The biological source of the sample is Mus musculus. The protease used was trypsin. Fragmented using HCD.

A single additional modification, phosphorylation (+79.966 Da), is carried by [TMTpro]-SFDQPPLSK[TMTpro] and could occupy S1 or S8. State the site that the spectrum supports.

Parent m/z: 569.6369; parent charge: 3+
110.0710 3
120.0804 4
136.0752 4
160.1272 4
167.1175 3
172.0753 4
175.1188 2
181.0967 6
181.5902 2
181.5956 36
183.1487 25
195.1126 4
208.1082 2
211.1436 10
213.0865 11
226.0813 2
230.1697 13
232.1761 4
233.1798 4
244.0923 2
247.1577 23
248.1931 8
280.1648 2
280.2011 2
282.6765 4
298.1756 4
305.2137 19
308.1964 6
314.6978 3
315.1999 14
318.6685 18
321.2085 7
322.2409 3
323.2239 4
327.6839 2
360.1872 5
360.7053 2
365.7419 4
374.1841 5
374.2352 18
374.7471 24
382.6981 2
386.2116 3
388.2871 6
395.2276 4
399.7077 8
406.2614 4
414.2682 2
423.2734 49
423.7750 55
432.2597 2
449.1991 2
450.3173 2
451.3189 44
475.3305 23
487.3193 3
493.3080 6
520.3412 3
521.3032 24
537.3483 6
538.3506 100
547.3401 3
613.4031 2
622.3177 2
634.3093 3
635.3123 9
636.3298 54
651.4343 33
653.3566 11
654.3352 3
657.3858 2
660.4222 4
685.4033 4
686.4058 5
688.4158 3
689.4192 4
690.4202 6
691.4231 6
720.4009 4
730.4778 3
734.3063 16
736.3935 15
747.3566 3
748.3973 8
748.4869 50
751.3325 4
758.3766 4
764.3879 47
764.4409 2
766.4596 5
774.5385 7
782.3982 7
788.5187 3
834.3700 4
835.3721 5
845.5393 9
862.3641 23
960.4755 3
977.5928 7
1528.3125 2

Assigned site S1: [TMTpro]-S[Phospho]FDQPPLSK[TMTpro]. Putting the modification on S1 matches y5++ at 423.2734, y2 at 538.3506 and y4 at 748.4869; putting it on S8 does not.

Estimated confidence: almost certain
Labelled peaks: y2 (538.3506), b3-H3PO4 (636.3298), y4 (748.4869), y5++ (423.2734), b4-H3PO4 (764.3879), y1 (451.3189), y3 (651.4343), internal PL-CO (183.1487), y4++ (374.7471), b2-H3PO4 (521.3032), b4 (862.3641), intact tag (305.2137), b3 (734.3063), internal PL (211.1436), y5 (845.5393), internal PPL (308.1964), internal PLS (298.1756), imm F (120.0804), internal PP (195.1126), a4 (834.3700), internal PPLS (395.2276), y4-H2O++ (365.7419), internal PP-CO (167.1175), y4-H2O (730.4778), y2-H2O (520.3412), internal DQ (244.0923), internal PLS-H2O (280.1648), y5-H2O++ (414.2682)